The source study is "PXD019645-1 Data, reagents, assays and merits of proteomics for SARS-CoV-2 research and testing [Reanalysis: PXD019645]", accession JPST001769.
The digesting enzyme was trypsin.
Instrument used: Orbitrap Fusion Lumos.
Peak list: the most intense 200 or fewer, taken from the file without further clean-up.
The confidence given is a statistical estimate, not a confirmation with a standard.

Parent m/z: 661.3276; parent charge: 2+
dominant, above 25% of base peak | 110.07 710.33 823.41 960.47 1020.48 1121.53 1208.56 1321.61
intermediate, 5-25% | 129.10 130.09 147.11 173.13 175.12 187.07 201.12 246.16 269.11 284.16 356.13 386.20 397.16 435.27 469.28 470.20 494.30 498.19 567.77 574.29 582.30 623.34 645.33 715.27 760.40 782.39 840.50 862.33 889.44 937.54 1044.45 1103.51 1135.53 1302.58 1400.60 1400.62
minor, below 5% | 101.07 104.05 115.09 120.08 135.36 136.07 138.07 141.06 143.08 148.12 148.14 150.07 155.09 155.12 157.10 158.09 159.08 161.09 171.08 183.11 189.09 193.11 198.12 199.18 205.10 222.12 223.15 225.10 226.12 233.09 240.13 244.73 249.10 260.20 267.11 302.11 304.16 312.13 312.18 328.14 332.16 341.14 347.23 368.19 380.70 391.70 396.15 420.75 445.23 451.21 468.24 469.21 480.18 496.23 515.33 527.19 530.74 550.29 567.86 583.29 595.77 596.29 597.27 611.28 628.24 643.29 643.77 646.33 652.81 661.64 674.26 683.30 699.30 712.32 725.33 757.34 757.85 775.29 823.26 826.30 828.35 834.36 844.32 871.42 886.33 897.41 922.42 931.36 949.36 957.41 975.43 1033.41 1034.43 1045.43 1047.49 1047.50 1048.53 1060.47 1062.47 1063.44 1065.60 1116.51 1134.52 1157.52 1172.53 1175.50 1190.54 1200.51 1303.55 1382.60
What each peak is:
  147.11 y1 +K
  260.20 y2 +I
  347.23 y3 +S
  494.30 y4 +F
  623.34 y5 +E
  312.18 y5++
  760.40 y6 +H
  380.70 y6++
  889.44 y7 +E
  445.23 y7++
  1020.48 y8 +M
  1121.53 y9 +T
  1208.56 y10 +S
  201.12 b2 +IS
  699.30 b6
  828.35 b7 +E
  975.43 b8 +F
  129.10 y1-H2O
  130.09 y1-NH3
  871.42 y7-H2O
  1103.51 y9-H2O
  1190.54 y10-H2O
  595.77 y10-H2O++
  183.11 b2-H2O
  284.16 b3-H2O
  957.41 b8-H2O
  1044.45 b9-H2O
  1157.52 b10-H2O
  173.13 a2
  652.81 parent-NH3++
  396.15 internal EHE
  527.19 internal MEHE
  104.05 imm M
  110.07 imm H
  120.08 imm F
  148.12 y1 isotope
Rank 1: ISTMEHEFSIK (very strong)
Mods: none
Elemental formula: C58H92N14O19S
Monoisotopic mass: 1320.6384 Da
Intensity explained: 36%
Cleavages seen: 10 of 10
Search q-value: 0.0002
Observed mass: 1320.641 Da